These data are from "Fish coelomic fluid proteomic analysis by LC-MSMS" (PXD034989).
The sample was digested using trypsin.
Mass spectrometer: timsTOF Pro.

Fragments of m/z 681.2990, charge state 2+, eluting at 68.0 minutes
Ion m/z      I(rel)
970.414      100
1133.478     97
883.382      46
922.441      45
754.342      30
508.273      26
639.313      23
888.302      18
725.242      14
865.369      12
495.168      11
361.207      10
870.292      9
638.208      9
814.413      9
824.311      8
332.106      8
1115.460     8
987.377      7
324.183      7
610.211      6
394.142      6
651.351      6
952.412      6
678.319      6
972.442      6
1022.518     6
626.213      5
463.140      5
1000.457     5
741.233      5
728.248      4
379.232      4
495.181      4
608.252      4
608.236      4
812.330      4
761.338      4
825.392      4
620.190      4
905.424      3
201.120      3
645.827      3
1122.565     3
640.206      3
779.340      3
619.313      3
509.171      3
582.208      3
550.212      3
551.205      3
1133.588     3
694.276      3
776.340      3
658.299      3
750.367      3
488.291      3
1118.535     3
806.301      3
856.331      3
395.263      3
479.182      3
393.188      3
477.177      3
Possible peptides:
1. DIYSEDMFDVK (prob. 99%)
PTMs: none
Elemental formula: C60H88N12O22S
Calculated monoisotopic mass: 1360.5857 Da
Error: -1.6 ppm
Backbone bonds with an ion: 7 of 10
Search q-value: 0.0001
Order not shown by the fragments: D1-I2, D9-K11
Annotation:
y3	361.21
y4	508.27
y5	639.31
y6	754.34
y7	883.38
y8	970.41
y9	1133.48
b5	608.25
y7-H2O	865.37
y8-H2O	952.41
y9-H2O	1115.46
a2	201.12
int. SED	332.11
int. DMF	394.14
int. YSED	495.17
int. DMFD	509.17